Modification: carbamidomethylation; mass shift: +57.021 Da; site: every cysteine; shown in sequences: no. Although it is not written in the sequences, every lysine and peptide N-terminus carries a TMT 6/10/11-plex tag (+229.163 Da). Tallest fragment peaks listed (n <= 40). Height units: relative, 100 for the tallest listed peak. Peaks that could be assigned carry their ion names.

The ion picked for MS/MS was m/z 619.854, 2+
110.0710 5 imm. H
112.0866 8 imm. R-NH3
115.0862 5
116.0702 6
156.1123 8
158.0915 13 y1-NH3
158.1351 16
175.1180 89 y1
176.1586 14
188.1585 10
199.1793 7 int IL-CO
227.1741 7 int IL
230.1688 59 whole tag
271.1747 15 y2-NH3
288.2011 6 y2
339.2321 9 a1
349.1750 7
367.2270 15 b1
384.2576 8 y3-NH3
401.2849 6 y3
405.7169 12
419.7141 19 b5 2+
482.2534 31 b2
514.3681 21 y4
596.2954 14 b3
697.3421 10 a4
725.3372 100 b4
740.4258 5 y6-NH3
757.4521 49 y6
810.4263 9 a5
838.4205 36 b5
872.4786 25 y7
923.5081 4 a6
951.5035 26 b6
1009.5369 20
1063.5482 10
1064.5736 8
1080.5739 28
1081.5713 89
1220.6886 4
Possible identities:
1. HDNEILLR | near certain
Modifications: only the fixed ones
Chemical formula: C51[13C]4H92N15[15N]O16
Calculated mass: 1237.6982 Da
Bonds covered: 7 of 7
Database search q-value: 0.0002
Taxon: Nematostella vectensis
Neutral mass: 1237.693 Da

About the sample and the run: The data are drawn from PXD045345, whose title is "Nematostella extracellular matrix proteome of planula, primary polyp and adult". Organism of origin: Nematostella vectensis. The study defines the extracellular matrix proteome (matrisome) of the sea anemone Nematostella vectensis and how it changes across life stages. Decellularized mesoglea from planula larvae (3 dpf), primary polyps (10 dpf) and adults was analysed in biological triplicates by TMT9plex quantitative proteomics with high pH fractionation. Sample conditions: material: decellularized mesoglea (extracellular matrix). Protein digestion was performed with trypsin. Instrument of acquisition: Q Exactive.